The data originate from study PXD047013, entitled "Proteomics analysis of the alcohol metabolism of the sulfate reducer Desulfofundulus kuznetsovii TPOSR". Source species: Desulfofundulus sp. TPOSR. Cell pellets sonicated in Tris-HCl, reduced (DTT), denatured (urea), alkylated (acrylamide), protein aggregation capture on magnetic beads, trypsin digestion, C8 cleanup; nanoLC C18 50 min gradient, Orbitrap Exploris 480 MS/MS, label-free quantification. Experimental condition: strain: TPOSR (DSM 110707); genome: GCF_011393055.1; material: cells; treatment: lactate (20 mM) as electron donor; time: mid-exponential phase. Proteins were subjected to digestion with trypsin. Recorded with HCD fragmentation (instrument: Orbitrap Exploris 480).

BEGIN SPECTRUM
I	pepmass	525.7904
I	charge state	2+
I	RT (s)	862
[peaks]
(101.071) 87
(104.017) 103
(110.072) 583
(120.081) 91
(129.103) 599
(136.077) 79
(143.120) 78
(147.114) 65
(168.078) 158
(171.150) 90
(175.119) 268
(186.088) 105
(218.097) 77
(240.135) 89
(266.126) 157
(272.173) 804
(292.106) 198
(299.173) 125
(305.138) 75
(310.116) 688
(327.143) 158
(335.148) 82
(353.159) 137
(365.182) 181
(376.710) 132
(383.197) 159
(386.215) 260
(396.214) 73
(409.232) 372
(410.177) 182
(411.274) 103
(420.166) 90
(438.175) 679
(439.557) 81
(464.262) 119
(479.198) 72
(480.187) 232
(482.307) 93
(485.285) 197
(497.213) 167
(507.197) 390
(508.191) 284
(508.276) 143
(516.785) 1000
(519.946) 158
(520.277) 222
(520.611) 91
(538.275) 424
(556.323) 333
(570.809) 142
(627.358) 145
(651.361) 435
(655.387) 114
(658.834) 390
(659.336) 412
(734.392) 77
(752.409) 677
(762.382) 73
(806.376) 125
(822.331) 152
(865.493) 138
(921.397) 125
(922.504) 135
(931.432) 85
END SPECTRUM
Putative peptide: QGLTLEHPR
Est. probability: 0.99
Other candidates: none
Modified residues: none; Precursor mass error: +4.2 ppm; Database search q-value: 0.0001; From protein: 3-hydroxyacyl-CoA dehydrogenase (SAMN02745219_01818, A0A1M6GSR3); Position in protein: 48-56; Measured neutral mass: 1049.566 Da; Residues the ladder does not order: Q1-G2
Identified fragments: 101.071 (a(1)) | 110.072 (immonium H) | 168.078 (b(2)-H2O) | 175.119 (y(1)) | 186.088 (b(2)) | 272.173 (y(2)) | 299.173 (b(3)) | 376.710 (y(6)(2+)) | 383.197 (b(4)-NH3) | 409.232 (y(3)) | 516.785 (prec-H2O(2+)) | 538.275 (y(4)) | 651.361 (y(5)) | 734.392 (y(6)-H2O) | 752.409 (y(6)) | 762.382 (b(7)-NH3) | 865.493 (y(7))